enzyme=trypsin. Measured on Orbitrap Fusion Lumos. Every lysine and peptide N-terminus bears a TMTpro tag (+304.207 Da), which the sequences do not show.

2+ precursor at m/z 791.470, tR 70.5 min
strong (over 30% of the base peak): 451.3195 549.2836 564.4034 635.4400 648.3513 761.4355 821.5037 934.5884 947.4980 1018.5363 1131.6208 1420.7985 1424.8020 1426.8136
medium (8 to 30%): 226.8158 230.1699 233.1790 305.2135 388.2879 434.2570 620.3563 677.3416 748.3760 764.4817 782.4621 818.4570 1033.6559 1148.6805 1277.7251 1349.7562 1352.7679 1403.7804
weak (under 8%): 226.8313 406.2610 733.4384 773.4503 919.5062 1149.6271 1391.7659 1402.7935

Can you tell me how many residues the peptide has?
9 residues.

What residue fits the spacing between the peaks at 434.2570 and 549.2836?
The residue mass of aspartate (D) is 115.0269, which matches the gap of 115.0266.

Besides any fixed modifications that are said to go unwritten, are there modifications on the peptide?
No.

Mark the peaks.
549.2836: b2, 451.3195: y1, 648.3513: b3, 821.5037: y5, 947.4980: b6, 761.4355: b4, 1018.5363: b7, 635.4400: y3, 1131.6208: b8, 934.5884: y6, 564.4034: y2, 1033.6559: y7, 434.2570: b1, 818.4570: b5, 305.2135: whole tag, 1148.6805: y8, 764.4817: y4, 782.4621: prec-H2O 2+, 620.3563: a3, 919.5062: a6, 733.4384: a4, 406.2610: a1

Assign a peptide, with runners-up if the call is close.
EDVLGEALK
Assignment confidence: very high

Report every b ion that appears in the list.
b1, b2, b3, b4, b5, b6, b7 and b8.

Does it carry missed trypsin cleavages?
The peptide contains none.